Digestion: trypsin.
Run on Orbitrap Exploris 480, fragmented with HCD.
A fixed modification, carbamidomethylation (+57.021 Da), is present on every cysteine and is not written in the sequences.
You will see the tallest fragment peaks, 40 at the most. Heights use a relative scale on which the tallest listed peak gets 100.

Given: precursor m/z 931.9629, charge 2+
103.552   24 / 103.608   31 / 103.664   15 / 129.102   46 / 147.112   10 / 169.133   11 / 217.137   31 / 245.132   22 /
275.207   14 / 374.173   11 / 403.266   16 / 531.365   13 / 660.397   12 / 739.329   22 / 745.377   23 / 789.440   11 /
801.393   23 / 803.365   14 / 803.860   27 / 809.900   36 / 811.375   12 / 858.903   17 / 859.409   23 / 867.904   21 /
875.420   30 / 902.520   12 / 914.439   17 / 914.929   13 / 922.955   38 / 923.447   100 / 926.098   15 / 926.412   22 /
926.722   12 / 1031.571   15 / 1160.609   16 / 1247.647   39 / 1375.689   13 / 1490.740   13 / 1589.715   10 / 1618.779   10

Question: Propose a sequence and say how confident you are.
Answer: IMENQSEELEEKQKK
Probability correct: 0.99

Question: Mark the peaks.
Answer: {"923.447": "prec-NH3 2+", "129.102": "y1-H2O", "1247.647": "y10", "922.955": "prec-H2O 2+", "809.900": "y13 2+", "217.137": "a2", "875.420": "y14 2+", "801.393": "y13-NH3 2+", "859.409": "b14 2+ M+1", "745.377": "y12 2+", "245.132": "b2", "858.903": "b14 2+", "403.266": "y3", "1160.609": "y9", "1031.571": "y8", "275.207": "y2", "531.365": "y4", "1375.689": "y11", "660.397": "y5", "902.520": "y7", "789.440": "y6", "374.173": "b3", "1618.779": "y13", "147.112": "y1"}